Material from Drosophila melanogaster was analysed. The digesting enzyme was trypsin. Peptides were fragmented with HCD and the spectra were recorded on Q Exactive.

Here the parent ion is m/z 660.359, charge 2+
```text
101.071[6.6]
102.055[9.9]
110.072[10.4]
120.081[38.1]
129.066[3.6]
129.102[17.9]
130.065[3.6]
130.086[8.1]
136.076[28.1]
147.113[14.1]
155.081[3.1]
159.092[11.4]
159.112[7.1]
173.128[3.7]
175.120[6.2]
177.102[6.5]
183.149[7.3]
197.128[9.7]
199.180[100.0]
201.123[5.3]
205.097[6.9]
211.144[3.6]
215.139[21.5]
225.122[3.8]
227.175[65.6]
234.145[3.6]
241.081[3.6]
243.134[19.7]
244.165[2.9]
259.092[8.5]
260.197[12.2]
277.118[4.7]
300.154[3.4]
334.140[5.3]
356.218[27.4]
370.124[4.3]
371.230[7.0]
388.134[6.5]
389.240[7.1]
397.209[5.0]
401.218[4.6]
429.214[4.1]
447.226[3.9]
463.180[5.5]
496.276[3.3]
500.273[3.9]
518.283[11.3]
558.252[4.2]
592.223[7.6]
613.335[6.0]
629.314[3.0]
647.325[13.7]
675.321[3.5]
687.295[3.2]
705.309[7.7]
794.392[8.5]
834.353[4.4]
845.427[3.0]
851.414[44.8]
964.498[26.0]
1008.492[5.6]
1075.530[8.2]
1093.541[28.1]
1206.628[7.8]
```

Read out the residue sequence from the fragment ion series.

For the precursor at m/z 660.359 in charge state 2+, the neutral mass is 1318.703 Da.

Here is the y series, read from the C-terminus and starting from water plus a proton (19.018):
y1 147.113: +128.095 = K
y2 260.197: +113.084 = L/I
y3 389.240: +129.043 = E
y4 518.283: +129.043 = E
y5 647.325: +129.042 = E
y6 794.392: +147.067 = F
y7 851.414: +57.022 = G
y8 964.498: +113.084 = L/I
y9 1093.541: +129.043 = E
y10 1206.628: +113.087 = L/I
Mass difference, last y ion to MH+: 113.08 = L/I

b ions: N-terminus first, starting mass one proton (1.007):
b2 227.175: +226.168 = a mass that would fit L/I + L/I
b3 356.218: +129.043 = E

Matched to ILEIGFEEELK, 1318.702 Da calc. The ladders do not distinguish L from I.

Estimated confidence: 99%
Peak identities:
E immonium 102.055
F immonium 120.081
y1-H2O 129.102
y1-NH3 130.086
y1 147.113
internal GF-CO 177.102
a2 199.180
internal GF 205.097
internal LE-CO 215.139
internal LE-H2O 225.122
b2 227.175
internal EE-H2O 241.081
internal LE 243.134
internal EE 259.092
y2 260.197
internal FE 277.118
internal EIG 300.154
internal GFE 334.140
b3 356.218
internal EEE-H2O 370.124
y3-H2O 371.230
internal EEE 388.134
y3 389.240
internal EIGF 447.226
internal GFEE 463.180
y4-H2O 500.273
y4 518.283
y5-H2O 629.314
y5 647.325
y6 794.392
y7 851.414
y8 964.498
y9-H2O 1075.530
y9 1093.541
y10 1206.628